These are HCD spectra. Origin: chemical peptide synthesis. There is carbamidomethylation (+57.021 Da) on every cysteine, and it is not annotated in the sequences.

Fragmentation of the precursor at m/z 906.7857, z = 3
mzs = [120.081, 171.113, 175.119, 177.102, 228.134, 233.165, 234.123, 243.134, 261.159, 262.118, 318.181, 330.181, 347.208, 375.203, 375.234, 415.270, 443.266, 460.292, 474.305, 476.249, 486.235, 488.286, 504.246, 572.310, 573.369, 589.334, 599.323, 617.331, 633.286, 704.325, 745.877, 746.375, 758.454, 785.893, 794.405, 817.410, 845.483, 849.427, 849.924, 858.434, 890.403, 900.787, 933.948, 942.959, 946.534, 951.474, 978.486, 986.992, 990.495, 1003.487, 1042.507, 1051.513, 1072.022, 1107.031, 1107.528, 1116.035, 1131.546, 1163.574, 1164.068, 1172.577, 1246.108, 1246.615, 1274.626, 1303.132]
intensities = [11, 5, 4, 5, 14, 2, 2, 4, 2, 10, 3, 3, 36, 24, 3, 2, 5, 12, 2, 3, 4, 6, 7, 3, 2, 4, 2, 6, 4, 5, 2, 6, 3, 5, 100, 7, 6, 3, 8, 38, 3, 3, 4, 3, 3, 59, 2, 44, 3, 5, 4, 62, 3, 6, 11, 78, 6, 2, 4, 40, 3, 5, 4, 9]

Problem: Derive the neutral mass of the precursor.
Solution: That works out to 2717.335 Da: (m/z − 1.00728) × 3.

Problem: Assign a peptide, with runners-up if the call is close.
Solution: LGGFLEEAWQPRNNCTSGQVVSLR
Assignment confidence: very strong, 99%
Next best: none in contention

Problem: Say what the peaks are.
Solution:
175.119	y1 +R
375.234	y3 +SL
474.305	y4 +V
573.369	y5 +V
758.454	y7 +GQ
845.483	y8 +S
946.534	y9 +T
745.877	y13²⁺
794.405	y14²⁺ +P
858.434	y15²⁺ +Q
951.474	y16²⁺ +W
986.992	y17²⁺ +A
1051.513	y18²⁺ +E
1116.035	y19²⁺ +E
1246.108	y21²⁺ +FL
1274.626	y22²⁺ +G
1303.132	y23²⁺ +G
171.113	b2 +LG
228.134	b3 +G
375.203	b4 +F
488.286	b5 +L
617.331	b6 +E
746.375	b7 +E
817.410	b8 +A
1003.487	b9 +W
1131.546	b10 +Q
785.893	y14-NH3²⁺
849.427	y15-H2O²⁺
849.924	y15-NH3²⁺
942.959	y16-NH3²⁺
978.486	y17-NH3²⁺
1042.507	y18-H2O²⁺
1107.031	y19-H2O²⁺
1107.528	y19-NH3²⁺
599.323	b6-H2O
347.208	a4
460.292	a5
589.334	a6
900.787	p-H2O³⁺
233.165	int FL-CO
243.134	int LE
261.159	int FL
262.118	int GGF
318.181	int GFL
120.081	Imm-F
1246.615	y21²⁺ M+1

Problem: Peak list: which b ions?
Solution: b2, b3, b4, b5, b6, b7, b8, b9 and b10.

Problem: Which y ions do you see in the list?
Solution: y1, y3, y4, y5, y7, y8, y9, y13, y14, y15, y16, y17, y18, y19, y21, y22 and y23.

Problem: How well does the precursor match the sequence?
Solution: Against the calculated m/z of 906.7854, the error is +0.3 ppm.